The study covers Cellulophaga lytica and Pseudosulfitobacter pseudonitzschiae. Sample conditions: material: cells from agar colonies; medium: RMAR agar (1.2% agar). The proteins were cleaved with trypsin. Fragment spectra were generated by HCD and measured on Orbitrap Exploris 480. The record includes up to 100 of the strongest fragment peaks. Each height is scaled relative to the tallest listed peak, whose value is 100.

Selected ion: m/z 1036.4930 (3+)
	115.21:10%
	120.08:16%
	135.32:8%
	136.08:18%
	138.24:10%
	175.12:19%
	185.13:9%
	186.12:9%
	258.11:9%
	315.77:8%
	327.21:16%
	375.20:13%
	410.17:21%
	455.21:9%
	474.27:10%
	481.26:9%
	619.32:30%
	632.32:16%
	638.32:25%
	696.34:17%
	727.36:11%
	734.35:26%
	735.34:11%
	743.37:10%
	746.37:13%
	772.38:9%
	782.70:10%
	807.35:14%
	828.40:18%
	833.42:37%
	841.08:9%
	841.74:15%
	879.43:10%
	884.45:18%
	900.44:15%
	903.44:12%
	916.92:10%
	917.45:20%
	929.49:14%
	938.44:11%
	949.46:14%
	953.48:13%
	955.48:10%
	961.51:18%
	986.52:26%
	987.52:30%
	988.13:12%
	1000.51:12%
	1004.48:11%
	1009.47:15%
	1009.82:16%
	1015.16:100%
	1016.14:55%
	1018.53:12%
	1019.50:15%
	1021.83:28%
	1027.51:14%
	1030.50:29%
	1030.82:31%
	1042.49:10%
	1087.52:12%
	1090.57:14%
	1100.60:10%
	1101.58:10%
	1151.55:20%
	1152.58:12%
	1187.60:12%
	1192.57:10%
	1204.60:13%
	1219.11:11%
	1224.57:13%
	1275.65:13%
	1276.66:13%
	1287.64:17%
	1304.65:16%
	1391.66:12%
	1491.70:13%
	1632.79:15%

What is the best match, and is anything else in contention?
FFDLHM[+15.9949]KFEELYTDANEKVDMIAER
Certainty: near certain

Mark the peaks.
1015.16 (p-CH4SO^3); 833.42 (y7); 1030.82 (p-NH3^3); 619.32 (y5); 1030.50 (p-H2O^3); 734.35 (y6); 638.32 (y11^2); 410.17 (b3); 175.12 (y1); 136.08 (imm Y); 961.51 (y8); 884.45 (y15^2); 120.08 (imm F); 1009.47 (b16^2); 1090.57 (y9); 807.35 (b6); 375.20 (y3); 1276.66 (y11 iso1); 1491.70 (y13); 746.37 (y13^2); 1275.65 (y11); 1224.57 (y20^2); 1204.60 (y10); 938.44 (y23^3); 1004.48 (y17-H2O^2); 916.92 (b14^2); 481.26 (y8^2)